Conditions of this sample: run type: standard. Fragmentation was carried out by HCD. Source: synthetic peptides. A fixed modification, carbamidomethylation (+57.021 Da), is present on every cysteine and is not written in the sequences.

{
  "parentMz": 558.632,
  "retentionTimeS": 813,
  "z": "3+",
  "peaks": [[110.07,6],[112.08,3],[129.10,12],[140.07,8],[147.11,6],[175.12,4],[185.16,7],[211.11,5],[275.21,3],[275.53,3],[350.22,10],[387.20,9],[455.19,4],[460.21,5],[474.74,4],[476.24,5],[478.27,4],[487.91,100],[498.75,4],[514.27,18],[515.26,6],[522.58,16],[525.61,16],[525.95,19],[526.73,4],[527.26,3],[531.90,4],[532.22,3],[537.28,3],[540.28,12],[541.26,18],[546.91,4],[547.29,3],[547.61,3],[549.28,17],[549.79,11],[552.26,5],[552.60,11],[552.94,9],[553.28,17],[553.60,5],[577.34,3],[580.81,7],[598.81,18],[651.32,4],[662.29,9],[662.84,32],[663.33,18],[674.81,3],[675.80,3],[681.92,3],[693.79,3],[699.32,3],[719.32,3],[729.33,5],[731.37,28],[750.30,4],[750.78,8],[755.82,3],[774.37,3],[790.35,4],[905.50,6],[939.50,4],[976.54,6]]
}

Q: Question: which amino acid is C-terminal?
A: R = arginine.

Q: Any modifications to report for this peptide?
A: No, none.

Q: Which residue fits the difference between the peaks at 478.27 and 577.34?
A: Here the gap is 99.07, a match for valine (V) with its residue mass of 99.07.

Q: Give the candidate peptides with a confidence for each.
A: VLHQVTPNRDPQNR (confident)

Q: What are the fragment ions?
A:
ion	m/z
y1	175.12
y4	514.27
y8^2	498.75
y9^2	549.28
y10^2	598.81
y11^2	662.84
y12^2	731.37
y12^3	487.91
b3	350.22
b4	478.27
b5	577.34
b10^2	580.81
y9-H2O^2	540.28
a2	185.16
prec-NH3^3	552.94
internal DPQN	455.19
immonium H	110.07
prec-NH3^3 M+1	553.28